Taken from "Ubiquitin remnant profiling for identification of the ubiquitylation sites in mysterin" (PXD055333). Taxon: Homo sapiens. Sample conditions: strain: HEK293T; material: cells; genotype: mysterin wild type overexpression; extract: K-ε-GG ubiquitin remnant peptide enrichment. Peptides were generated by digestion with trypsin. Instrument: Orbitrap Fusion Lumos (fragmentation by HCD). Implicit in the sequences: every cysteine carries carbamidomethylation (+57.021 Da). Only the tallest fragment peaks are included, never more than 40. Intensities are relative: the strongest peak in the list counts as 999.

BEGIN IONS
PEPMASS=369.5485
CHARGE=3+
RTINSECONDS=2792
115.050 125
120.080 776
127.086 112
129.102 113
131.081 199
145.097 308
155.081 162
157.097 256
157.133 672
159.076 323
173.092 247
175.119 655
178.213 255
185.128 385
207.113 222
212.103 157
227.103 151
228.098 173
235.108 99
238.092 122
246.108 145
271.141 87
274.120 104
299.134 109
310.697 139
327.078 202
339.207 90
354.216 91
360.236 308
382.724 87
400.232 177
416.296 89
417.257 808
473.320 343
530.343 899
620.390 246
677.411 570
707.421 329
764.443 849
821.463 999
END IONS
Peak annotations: F immonium = 120.08; internal TG-CO = 131.08; internal AT-CO = 145.10; internal AT-H2O = 155.08; a2 = 157.13; internal TG = 159.08; internal AT = 173.09; y1 = 175.12; b2 = 185.13; internal SF-CO = 207.11; internal TGS-H2O = 228.10; internal SF = 235.11; internal TGS = 246.11; y4++ = 339.21; y5++ = 382.72; y2-NH3 = 400.23; y2 = 417.26; y3 = 530.34; y4 = 677.41; y5 = 764.44; y6 = 821.46
Call: IATGSFLK[+114.0429]R (firm, 99%)
Formula: C49H83N15O14
Monoisotopic mass: 1105.6244 Da
Error: -0.7 ppm
Explained intensity: 73%
Cleavages seen: 7 of 8
Organism: Homo sapiens
Residues whose order the peaks leave open: I1-A2